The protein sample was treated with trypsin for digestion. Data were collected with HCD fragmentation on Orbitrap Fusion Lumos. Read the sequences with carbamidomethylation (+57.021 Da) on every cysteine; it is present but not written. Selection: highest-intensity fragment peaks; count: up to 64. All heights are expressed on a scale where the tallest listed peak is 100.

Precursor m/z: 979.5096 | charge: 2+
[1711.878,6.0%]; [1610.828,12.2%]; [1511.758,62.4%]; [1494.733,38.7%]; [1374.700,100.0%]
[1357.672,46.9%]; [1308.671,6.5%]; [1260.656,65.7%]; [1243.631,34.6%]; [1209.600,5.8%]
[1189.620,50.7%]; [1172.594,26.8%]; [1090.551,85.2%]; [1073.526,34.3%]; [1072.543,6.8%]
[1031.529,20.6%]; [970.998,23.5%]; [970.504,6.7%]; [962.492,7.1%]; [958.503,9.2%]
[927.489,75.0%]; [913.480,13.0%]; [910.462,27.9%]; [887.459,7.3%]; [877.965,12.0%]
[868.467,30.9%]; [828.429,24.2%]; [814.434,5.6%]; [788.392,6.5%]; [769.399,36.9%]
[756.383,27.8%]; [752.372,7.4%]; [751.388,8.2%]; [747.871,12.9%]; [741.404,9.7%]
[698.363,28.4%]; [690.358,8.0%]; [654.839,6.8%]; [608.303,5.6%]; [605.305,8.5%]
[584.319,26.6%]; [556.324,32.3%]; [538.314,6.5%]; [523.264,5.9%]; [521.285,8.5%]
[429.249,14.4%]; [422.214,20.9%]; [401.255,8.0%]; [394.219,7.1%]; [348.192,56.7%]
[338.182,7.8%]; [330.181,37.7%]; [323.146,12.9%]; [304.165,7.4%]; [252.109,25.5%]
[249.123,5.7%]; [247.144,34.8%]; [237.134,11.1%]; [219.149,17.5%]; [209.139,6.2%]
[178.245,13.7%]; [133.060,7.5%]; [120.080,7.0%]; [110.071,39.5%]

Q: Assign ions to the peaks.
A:
m/z 110.071: Imm-H
m/z 120.080: Imm-F
m/z 133.060: y1
m/z 209.139: internal-VH-CO
m/z 219.149: a2
m/z 237.134: internal-VH
m/z 247.144: b2
m/z 249.123: internal-FT
m/z 252.109: internal-HN
m/z 323.146: internal-HNA
m/z 330.181: b3-H2O
m/z 338.182: internal-TVH
m/z 348.192: b3
m/z 422.214: internal-VHNA
m/z 429.249: b4-H2O
m/z 556.324: a5
m/z 584.319: b5
m/z 698.363: b6
m/z 741.404: a7
m/z 747.871: y13-NH3++
m/z 751.388: b7-H2O
m/z 752.372: b7-NH3
m/z 756.383: y13++
m/z 769.399: b7
m/z 828.429: b14++
m/z 868.467: b8
m/z 877.965: b15++
m/z 910.462: y8-NH3
m/z 913.480: b16++
m/z 927.489: y8
m/z 970.504: precursor-H2O++
m/z 970.998: precursor-NH3++
m/z 1031.529: b9
m/z 1072.543: y9-H2O
m/z 1073.526: y9-NH3
m/z 1090.551: y9
m/z 1172.594: y10-NH3
m/z 1189.620: y10
m/z 1243.631: y11-NH3
m/z 1260.656: y11
m/z 1357.672: y12-NH3
m/z 1374.700: y12
m/z 1494.733: y13-NH3
m/z 1511.758: y13
m/z 1610.828: y14
m/z 1711.878: y15

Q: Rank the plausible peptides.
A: VFTVHNAVYPLREEVAN 99%